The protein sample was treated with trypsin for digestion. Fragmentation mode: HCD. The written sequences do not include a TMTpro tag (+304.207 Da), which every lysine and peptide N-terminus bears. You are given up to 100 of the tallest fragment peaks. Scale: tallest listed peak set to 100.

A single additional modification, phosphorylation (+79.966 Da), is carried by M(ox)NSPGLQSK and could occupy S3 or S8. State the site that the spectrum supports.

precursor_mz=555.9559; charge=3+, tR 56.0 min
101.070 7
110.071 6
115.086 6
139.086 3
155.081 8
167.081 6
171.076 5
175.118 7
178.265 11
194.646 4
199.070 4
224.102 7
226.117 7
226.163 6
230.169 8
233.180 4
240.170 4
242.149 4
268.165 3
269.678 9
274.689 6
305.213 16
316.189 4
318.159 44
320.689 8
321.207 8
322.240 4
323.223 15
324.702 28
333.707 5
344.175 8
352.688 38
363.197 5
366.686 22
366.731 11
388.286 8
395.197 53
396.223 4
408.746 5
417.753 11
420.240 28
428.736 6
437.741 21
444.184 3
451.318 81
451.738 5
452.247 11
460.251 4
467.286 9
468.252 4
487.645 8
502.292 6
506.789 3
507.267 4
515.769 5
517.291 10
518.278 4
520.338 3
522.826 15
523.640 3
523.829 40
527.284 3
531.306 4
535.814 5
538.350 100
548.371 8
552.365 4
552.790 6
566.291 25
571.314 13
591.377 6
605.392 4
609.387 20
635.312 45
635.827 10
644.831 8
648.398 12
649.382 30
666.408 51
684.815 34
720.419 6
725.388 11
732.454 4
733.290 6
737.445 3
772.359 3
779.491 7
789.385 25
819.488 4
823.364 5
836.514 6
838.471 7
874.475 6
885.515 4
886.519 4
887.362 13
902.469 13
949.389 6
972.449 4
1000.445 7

S3 accounts for y2 at 538.350, y3 at 666.408 and b5 at 887.362, which S8 cannot do. Site assignment: S3 (M(ox)NS(ph)PGLQSK).

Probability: 0.99
Ions assigned:
538.350 → y2
451.318 → y1
666.408 → y3
635.312 → b3-98
649.382 → y3-17
324.702 → y3-18^2
566.291 → b2
789.385 → b5-98
305.213 → intact tag
887.362 → b5
902.469 → b6-98
648.398 → y3-18
452.247 → b1
467.286 → y6^2
269.678 → y2^2
155.081 → internal PG
1000.445 → b6
779.491 → y4
101.070 → immonium Q
226.163 → y1^2
836.514 → y5
733.290 → b3
502.292 → b2-64
333.707 → y3^2
823.364 → b5-64
396.223 → internal PGLQ
972.449 → a6
242.149 → internal LQ
819.488 → y5-17
520.338 → y2-18
268.165 → internal PGL